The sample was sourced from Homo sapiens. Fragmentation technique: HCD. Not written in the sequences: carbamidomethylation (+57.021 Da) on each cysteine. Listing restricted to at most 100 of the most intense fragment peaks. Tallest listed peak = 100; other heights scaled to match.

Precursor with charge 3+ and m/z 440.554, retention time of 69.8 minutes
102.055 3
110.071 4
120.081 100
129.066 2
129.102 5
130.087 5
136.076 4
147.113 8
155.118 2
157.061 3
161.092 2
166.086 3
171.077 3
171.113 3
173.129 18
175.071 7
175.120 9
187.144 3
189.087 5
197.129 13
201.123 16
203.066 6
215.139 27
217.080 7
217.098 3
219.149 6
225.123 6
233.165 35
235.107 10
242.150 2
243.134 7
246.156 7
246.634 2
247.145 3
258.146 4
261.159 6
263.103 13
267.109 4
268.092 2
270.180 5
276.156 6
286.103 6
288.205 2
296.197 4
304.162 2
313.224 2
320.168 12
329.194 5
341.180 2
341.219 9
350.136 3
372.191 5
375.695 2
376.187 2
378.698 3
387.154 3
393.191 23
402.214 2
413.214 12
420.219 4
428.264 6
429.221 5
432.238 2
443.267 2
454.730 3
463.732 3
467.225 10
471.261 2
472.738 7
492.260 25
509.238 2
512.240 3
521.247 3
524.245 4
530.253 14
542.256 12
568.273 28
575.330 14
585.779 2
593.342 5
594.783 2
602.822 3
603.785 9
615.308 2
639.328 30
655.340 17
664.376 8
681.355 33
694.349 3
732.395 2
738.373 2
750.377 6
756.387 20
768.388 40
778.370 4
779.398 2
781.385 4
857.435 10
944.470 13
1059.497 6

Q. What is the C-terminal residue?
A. The residue is lysine (K).

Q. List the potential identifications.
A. LFDSTTLEHQ[Deamidated]K
Probability correct: 99%

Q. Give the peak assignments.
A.
* 102.055 = immonium E
* 110.071 = immonium H
* 120.081 = immonium F
* 129.102 = y1-H2O
* 130.087 = y1-NH3
* 147.113 = y1
* 233.165 = a2
* 258.146 = y2-H2O
* 261.159 = b2
* 276.156 = y2
* 350.136 = internal-FDS
* 376.187 = b3
* 378.698 = y6++
* 413.214 = y3
* 420.219 = y7-H2O++
* 429.221 = y7++
* 463.732 = y8-H2O++
* 472.738 = y8++
* 509.238 = internal-LEHQ[Deamidated]
* 521.247 = y9-H2O++
* 524.245 = y4-H2O
* 530.253 = y9++
* 542.256 = y4
* 594.783 = y10-H2O++
* 603.785 = y10++
* 655.340 = y5
* 738.373 = y6-H2O
* 756.387 = y6
* 857.435 = y7
* 944.470 = y8
* 1059.497 = y9

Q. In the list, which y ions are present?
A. y1, y2, y3, y4, y5, y6, y7, y8, y9 and y10.

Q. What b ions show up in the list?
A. b2 and b3.

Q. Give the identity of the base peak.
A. m/z 120.081 corresponds to immonium F, i.e. the immonium ion of phenylalanine.